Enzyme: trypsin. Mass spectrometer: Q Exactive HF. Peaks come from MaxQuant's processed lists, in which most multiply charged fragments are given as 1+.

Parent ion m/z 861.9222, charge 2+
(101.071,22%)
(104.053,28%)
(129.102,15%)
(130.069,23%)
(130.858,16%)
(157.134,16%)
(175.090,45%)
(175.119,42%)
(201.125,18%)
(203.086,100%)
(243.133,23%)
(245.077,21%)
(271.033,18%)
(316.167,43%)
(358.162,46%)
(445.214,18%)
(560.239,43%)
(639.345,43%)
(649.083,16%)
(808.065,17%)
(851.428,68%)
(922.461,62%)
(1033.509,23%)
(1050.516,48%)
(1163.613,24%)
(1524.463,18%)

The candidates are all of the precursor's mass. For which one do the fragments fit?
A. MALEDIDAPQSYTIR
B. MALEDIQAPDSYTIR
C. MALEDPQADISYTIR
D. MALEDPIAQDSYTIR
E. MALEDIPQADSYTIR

B = MALEDIQAPDSYTIR.

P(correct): 0.99
Marked peaks: y1 = 175.119, y5 = 639.345, y7 = 851.428, y8 = 922.461, y9 = 1050.516, y10 = 1163.613, b2 = 203.086, b3 = 316.167, b4 = 445.214, b5 = 560.239, y9-NH3 = 1033.509, a2 = 175.090, LE internal = 243.133, ED internal = 245.077, LED internal = 358.162, Imm-Q = 101.071, Imm-M = 104.053